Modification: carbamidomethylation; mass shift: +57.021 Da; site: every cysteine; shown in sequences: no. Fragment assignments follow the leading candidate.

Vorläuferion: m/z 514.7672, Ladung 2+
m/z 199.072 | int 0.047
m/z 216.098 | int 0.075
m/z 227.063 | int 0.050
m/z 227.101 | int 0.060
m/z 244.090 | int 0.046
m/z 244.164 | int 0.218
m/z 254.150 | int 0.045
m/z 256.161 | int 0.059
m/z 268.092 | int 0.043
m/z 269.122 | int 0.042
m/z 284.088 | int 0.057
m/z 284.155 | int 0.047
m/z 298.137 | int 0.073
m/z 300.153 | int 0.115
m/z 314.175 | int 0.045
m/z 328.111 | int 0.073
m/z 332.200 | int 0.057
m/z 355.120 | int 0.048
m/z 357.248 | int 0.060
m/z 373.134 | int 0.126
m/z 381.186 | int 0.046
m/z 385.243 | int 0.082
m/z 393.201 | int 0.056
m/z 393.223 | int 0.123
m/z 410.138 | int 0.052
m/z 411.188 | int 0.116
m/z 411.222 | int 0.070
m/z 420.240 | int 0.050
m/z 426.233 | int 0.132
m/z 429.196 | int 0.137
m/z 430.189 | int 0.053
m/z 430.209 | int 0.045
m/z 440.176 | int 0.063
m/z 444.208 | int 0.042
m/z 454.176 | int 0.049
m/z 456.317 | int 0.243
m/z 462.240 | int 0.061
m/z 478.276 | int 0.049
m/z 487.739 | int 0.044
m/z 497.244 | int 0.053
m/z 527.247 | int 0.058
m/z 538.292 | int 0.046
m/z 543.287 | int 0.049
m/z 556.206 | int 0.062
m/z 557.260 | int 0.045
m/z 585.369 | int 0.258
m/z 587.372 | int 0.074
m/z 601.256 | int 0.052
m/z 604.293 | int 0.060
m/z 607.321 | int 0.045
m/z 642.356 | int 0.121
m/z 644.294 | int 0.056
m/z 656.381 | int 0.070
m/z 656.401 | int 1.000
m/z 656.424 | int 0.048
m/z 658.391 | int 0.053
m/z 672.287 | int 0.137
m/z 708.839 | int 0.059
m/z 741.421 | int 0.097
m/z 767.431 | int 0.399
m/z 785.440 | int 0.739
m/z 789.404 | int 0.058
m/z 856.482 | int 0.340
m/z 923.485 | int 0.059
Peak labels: 244.164 [y2], 357.248 [y3], 456.317 [y4], 585.369 [y5], 656.401 [y6], 785.440 [y7], 393.223 [y7++], 856.482 [y8], 244.090 [b3], 373.134 [b4], 672.287 [b7], 767.431 [y7-H2O], 355.120 [b4-H2O], 216.098 [a3], 300.153 [int. AEV], 429.196 [int. EAEV]
Peptide: DGAEAEVLPK
Match probability: 99%
Modified residues: none
Molecular formula: C44H73N11O17
Calculated mass: 1027.5186 Da
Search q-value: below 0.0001
Protein: Lipoprotein (BruAb1_1895, Q57AX9)
Species: Brucella abortus
Observed mass: 1027.520 Da

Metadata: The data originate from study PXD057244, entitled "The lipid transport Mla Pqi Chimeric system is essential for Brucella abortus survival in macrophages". The sample analysed here came from Brucella abortus. Sample details: material: cell lysate; extract: Strep-tag affinity pull-down of MpcA (MagStrep XT beads). Enzymatic digestion was performed using trypsin. Recorded on timsTOF Pro.